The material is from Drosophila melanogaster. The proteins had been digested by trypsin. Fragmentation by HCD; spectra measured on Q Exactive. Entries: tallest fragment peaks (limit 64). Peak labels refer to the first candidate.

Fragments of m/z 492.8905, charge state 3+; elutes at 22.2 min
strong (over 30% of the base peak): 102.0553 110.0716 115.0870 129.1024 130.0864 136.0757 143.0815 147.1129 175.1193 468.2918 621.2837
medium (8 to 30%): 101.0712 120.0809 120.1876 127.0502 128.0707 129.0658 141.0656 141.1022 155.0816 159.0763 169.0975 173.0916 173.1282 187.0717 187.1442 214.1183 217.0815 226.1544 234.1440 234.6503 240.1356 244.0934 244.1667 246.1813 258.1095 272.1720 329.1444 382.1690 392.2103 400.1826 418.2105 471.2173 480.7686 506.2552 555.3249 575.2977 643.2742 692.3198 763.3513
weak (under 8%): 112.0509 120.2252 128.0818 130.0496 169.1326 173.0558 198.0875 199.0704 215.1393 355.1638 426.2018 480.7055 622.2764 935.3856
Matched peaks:
129.1024: y(1)-H2O
143.0815: b(2)
115.0870: a(2)
621.2837: y(6)
130.0864: y(1)-NH3
147.1129: y(1)
692.3198: y(7)
258.1095: internal AAD
763.3513: y(8)
400.1826: b(5)
329.1444: internal AAAD
506.2552: y(5)
214.1183: b(3)
471.2173: b(6)
234.1440: y(2)
392.2103: y(4)
244.0934: internal AGD
382.1690: b(5)-H2O
Best match: AAAADAAGDAADNGTSK, near certain
Formula: C57H93N19O27; Mass error: +0.6 ppm; Share of listed intensity explained: 41%; Backbone bonds with an ion: 11 of 16; Species: Drosophila melanogaster; Residues the ladder does not order: A4-D5, A7-D9, G14-T15